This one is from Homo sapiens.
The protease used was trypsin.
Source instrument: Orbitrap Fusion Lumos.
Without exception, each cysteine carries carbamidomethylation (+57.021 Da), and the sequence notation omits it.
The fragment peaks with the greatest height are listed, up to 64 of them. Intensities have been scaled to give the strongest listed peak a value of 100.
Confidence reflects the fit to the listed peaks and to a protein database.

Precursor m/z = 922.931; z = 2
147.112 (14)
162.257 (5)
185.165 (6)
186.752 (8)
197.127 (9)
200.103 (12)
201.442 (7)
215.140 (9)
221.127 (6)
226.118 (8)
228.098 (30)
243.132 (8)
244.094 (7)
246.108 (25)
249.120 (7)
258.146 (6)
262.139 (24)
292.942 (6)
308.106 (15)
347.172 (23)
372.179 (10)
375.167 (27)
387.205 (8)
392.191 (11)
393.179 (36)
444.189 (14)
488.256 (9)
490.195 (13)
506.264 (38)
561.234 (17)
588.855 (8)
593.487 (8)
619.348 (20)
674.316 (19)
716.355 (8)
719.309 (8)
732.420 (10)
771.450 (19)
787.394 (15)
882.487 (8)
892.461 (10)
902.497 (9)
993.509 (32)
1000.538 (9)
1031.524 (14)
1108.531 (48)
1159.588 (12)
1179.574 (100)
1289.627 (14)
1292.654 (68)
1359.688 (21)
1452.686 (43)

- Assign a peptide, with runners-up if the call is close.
  SGTFCLADTCLLLMDK
How sure: 0.99
Lower-ranked matches: none

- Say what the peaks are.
  147.112 y1, 262.139 y2, 506.264 y4, 619.348 y5, 892.461 y7, 993.509 y8, 1108.531 y9, 1179.574 y10, 1292.654 y11, 246.108 b3, 393.179 b4, 1452.686 b13, 488.256 y4-H2O, 228.098 b3-H2O, 375.167 b4-H2O, 719.309 b7-H2O, 308.106 internal FC, 387.205 internal CLL, 490.195 internal DTCL

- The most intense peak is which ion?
  The peak at m/z 1179.574 is the ion y10, which here means the last 10 residues (ADTCLLLMDK), charge 1+.

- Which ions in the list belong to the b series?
  b3, b4 and b13.

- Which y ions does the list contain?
  y1, y2, y4, y5, y7, y8, y9, y10 and y11.

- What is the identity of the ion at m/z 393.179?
  The ion observed at m/z 393.179 is b4. It represents the first 4 residues (SGTF), charge 1+.